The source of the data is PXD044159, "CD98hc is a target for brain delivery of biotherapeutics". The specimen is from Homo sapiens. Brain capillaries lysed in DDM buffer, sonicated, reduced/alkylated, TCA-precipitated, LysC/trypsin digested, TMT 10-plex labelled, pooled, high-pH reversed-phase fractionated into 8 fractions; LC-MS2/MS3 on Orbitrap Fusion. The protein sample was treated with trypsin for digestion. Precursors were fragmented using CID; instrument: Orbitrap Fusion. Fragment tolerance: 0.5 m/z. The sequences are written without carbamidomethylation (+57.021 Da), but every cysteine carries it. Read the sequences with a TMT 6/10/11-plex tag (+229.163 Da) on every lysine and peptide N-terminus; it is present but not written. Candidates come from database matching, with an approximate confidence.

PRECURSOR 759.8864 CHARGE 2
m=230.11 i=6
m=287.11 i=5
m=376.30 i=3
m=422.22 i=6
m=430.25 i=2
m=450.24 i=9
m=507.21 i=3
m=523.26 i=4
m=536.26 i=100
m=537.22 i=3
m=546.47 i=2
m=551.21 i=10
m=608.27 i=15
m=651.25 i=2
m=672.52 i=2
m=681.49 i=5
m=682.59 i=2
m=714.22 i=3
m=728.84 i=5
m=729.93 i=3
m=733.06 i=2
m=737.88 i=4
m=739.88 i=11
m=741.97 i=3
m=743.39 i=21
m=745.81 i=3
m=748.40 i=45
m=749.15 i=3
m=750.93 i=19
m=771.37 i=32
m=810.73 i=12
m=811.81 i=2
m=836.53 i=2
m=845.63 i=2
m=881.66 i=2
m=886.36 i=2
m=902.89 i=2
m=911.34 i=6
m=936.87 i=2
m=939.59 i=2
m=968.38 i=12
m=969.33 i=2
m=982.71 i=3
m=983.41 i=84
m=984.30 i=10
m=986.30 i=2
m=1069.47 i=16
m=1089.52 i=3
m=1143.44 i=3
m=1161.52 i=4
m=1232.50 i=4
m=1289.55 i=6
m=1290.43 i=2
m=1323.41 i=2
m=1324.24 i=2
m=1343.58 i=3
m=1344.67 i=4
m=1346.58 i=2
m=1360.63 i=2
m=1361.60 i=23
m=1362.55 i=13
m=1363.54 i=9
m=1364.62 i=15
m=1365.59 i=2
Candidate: GYTGYPDCK
Estimated probability: 99%
Elemental formula: C62[13C]8H105N13[15N]2O20S
Error: -0.5 ppm
Explained intensity: 69%
Measured neutral mass: 1517.758 Da
Stretches of unproven order: none
Interpreted peaks: b1 at 287.11, y1 at 376.30, a2 at 422.22, b2 at 450.24, a3 at 523.26, y2 at 536.26, y2 13C at 537.22, b3 at 551.21, b4 at 608.27, y3 at 651.25, a5 at 743.39, y4 at 748.40, parent-H2O++ at 750.93, b5 at 771.37, y5 at 911.34, y6 at 968.38, y6 13C at 969.33, b7 at 983.41, b7 13C at 984.30, y7 at 1069.47, b8 at 1143.44, y8 at 1232.50